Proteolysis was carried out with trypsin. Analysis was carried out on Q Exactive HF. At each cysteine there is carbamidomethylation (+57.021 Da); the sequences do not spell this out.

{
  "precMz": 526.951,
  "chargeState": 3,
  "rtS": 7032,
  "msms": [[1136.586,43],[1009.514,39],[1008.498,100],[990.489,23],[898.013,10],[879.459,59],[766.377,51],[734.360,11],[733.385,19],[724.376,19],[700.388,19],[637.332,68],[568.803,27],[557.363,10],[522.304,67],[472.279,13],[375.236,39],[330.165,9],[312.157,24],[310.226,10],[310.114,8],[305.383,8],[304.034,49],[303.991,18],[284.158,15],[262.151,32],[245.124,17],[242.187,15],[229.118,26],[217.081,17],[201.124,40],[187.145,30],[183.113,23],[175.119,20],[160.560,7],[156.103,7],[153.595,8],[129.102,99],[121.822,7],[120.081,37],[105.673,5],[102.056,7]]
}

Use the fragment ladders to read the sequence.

The precursor, m/z 526.951 with charge state 3+, has neutral mass 1577.831 Da.

y ladder as read from the C-terminus, with water plus a proton (19.018) as the base:
y1 175.119: +156.101 = R
y2 262.151: +87.032 = S
y3 375.236: +113.085 = L/I
y4 522.304: +147.068 = F
y5 637.332: +115.028 = D
y6 766.377: +129.045 = E
y7 879.459: +113.082 = L/I
y8 1008.498: +129.039 = E
y9 1136.586: +128.088 = K
From the last y ion to the whole peptide (MH+): 442.25 = an unresolved gap

b-ion series, N-terminus onward, starting at 1.007 (a proton):
b2 229.118: +228.111 = a gap, perhaps D + L/I, or E + V, or M + P
b3 330.165: +101.047 = T
b? 700.388: +370.223 = an unresolved gap

Across the two ladders, b 330.165 to the complement of y 1136.586: 113.09 = L/I

What the steps support is [gap 228.111]TLKELEDFLSR; they leave the rest open. Mass does not tell L from I, so L stands for either.

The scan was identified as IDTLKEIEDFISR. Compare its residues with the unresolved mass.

Gap 228.111 -> ID (228.111)
Peptide mass: 1577.830 Da (calculated).

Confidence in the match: 0.99
Ion assignments:
- 175.119: y1
- 262.151: y2
- 375.236: y3
- 522.304: y4
- 637.332: y5
- 766.377: y6
- 879.459: y7
- 1008.498: y8
- 1136.586: y9
- 568.803: y9++
- 733.385: y12++
- 229.118: b2
- 330.165: b3
- 700.388: b6
- 245.124: y2-NH3
- 990.489: y8-H2O
- 724.376: y12-H2O++
- 312.157: b3-H2O
- 201.124: a2
- 217.081: internal DT
- 242.187: internal LK
- 472.279: internal TLKE
- 102.056: E immonium
- 120.081: F immonium